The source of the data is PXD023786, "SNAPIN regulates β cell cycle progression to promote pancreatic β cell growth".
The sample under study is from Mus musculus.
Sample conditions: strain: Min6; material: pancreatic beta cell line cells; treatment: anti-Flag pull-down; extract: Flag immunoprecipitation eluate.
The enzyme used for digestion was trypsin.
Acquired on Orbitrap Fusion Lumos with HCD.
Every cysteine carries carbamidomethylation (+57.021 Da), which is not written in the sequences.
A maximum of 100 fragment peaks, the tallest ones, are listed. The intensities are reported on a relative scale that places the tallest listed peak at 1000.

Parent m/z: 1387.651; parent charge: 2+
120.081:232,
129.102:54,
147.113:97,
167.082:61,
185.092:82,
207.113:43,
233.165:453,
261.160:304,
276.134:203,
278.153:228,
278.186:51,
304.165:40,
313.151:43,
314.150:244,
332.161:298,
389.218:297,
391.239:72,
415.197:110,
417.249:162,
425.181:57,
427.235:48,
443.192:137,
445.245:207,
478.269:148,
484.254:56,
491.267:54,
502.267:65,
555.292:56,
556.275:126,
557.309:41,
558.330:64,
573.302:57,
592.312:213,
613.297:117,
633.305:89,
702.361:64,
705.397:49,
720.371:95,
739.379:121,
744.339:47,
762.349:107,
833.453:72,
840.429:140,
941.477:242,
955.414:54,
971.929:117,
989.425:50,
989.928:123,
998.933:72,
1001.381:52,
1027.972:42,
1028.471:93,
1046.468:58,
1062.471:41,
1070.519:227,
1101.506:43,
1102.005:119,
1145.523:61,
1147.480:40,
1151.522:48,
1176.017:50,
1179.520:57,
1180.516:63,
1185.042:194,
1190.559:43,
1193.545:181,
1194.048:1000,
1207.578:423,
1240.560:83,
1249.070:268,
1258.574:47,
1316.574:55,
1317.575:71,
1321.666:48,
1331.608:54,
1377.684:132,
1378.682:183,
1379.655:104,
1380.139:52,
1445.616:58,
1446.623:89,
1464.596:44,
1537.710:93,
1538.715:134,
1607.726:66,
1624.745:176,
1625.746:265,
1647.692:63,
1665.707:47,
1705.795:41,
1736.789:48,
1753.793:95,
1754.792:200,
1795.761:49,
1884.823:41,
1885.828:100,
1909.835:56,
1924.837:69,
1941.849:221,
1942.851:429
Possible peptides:
- LFQPSFLGMESCGIHETTFNSIMK (confidence 0.99)
Mods: only the fixed ones; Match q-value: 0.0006; Termini: one end was not made by the enzyme
Assigned peaks:
120.081	immonium F
129.102	y1-H2O
147.113	y1
167.082	PS-H2O internal
185.092	PS internal
233.165	a2
261.160	b2
276.134	FQ internal
278.153	y2
313.151	QPS internal
314.150	PSF-H2O internal
332.161	PSF internal
389.218	b3
391.239	y3
445.245	PSFL internal
478.269	y4
502.267	PSFLG internal
555.292	b5-H2O
556.275	b5-NH3
573.302	b5
592.312	y5
633.305	PSFLGM internal
702.361	b6-H2O
720.371	b6
739.379	y6
833.453	b7
840.429	y7
941.477	y8
1027.972	y18^2
1028.471	y18^2 M+1
1070.519	y9
1101.506	y19^2
1185.042	y21-NH3^2
1190.559	y10-NH3
1193.545	y21^2
1207.578	y10
1240.560	b22-NH3^2
1249.070	b22^2
1377.684	y12
1378.682	y12 M+1
1537.710	y13
1538.715	y13 M+1
1607.726	y14-NH3
1624.745	y14
1625.746	y14 M+1
1753.793	y15
1754.792	y15 M+1
1884.823	y16
1924.837	y17-NH3
1941.849	y17
1942.851	y17 M+1